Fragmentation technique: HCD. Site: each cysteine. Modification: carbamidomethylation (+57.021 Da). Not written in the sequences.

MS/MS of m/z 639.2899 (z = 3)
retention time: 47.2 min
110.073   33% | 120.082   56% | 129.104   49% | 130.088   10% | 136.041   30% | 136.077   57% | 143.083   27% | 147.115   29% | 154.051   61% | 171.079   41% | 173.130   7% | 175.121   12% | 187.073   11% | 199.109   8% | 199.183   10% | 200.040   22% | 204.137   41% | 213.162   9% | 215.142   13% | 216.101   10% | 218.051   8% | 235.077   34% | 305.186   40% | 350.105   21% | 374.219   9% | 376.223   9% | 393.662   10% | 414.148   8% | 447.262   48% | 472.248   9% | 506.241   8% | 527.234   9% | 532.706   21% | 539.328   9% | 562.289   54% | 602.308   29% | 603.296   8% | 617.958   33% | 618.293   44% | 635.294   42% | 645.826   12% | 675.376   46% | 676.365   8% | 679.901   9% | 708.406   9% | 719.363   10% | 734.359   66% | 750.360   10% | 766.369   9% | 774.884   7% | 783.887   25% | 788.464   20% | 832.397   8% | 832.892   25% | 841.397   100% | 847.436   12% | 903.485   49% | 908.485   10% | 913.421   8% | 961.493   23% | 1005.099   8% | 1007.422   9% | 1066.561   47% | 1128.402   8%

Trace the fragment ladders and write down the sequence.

At charge 3+, a precursor m/z of 639.2899 gives a neutral mass of 1914.848 Da.

Here is the y series, read from the C-terminus and starting from water plus a proton (19.018):
y1 147.115: +128.097 = K
y2 204.137: +57.022 = G
y3 305.186: +101.049 = T
y4 376.223: +71.037 = A
y5 447.262: +71.039 = A
y6 562.289: +115.027 = D
y7 675.376: +113.087 = L/I
y8 788.464: +113.088 = L/I
y9 903.485: +115.021 = D
y10 1066.561: +163.076 = Y
Going from the last y ion to the whole peptide (MH+): 849.29 = an unassigned stretch

b ladder, read from the N-terminal end, beginning with a proton (1.007):
b2 235.077: +234.070 = a gap that fits M(+15.99) + S (order open)
b3 350.105: +115.028 = D
b? 1128.402: +778.297 = an unassigned stretch

Joining the ladders at b 350.105 and y 1066.561: 500.20 = an unassigned stretch

Reading, N- to C-terminus: [234.070 Da]D[500.20 Da]YDLLDAATGK (unresolved stretches are given as masses). L is written for L/I.

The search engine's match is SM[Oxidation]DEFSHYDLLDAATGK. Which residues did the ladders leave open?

234.070 = SM[Oxidation] (calculated 234.067)
500.20 = EFSH (calculated 500.202)
Its calculated mass is 1914.831 Da, and the precursor gives 1914.848.

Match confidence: very strong, 99%
Ion assignments: y1 +K 147.115; y2 +G 204.137; y3 +T 305.186; y4 +A 376.223; y5 +A 447.262; y6 +D 562.289; y7 +L 675.376; y8 +L 788.464; y9 +D 903.485; y10 +Y 1066.561; y11^2 +H 602.308; y12^2 +S 645.826; y13^2 +F 719.363; y14^2 +E 783.887; y15^2 +D 841.397; b2 +SM[Oxidation] 235.077; b3 +D 350.105; b9 1128.402; y1-18 129.104; y1-17 130.088; y14-18^2 774.884; y15-18^2 832.397; y15-17^2 832.892; b2-64 171.079; precursor-64^3 617.958; AA internal 143.083; DA internal 187.073; immonium H 110.073; immonium F 120.082; immonium Y 136.077; precursor-64^3 isotope 618.293